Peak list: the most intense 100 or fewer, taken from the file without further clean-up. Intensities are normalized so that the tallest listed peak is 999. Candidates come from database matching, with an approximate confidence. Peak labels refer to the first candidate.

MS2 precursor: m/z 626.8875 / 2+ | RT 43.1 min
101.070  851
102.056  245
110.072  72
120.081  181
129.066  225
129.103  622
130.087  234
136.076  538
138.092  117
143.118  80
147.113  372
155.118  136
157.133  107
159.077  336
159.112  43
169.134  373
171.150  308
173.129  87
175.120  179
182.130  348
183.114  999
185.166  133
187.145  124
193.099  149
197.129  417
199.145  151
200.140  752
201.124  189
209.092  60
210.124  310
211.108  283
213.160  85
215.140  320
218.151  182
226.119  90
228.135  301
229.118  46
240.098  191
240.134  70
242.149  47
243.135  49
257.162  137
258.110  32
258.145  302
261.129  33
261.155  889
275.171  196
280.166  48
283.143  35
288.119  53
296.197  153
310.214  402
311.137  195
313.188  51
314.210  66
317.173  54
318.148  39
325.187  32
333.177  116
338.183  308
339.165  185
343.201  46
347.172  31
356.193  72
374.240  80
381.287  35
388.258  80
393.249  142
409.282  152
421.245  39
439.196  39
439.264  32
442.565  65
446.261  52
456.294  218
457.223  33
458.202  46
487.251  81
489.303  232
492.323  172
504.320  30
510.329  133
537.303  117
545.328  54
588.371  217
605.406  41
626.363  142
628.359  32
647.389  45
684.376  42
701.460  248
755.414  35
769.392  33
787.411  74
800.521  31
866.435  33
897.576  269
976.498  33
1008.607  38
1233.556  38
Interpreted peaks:
a1 101.07
y1-18 129.10
y1-17 130.09
y1 147.11
a2 200.14
b2-18 210.12
b2-17 211.11
b2 228.14
y2-18 257.16
y2-17 258.15
y2 275.17
int. IVT-18 296.20
int. PVI 310.21
int. IVT 314.21
int. VQP 325.19
b3-18 338.18
b3-17 339.17
b3 356.19
y3 388.26
int. PVIV 409.28
y4 489.30
y9-18^2+ 504.32
int. PVIVT 510.33
y5 588.37
b6-18 647.39
y6 701.46
y7 800.52
y8 897.58
y9-17 1008.61
Match: QVQPVIVTIQK, confident, 99%
PTMs: none
Molecular formula: C57H101N15O16
Calculated mass: 1251.7551 Da
Explained intensity: 41%
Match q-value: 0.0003
Protein: HD domain-containing protein (HMPREF9195_01447, A0AA87TES1)
Measured neutral mass: 1251.760 Da
Probably co-isolated: SAETGLM(ox)VLDAK, charge 2, m/z 625.82; its peaks: b2 159.08, y2 218.15, b3 288.12, y3 333.18, y4 446.26, y5 545.33

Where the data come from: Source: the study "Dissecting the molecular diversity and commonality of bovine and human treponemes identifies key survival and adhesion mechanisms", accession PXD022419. Experimental condition: organism: Treponema sp. T19; material: cell pellet. Digestion protease: trypsin. The spectra were recorded on Q Exactive.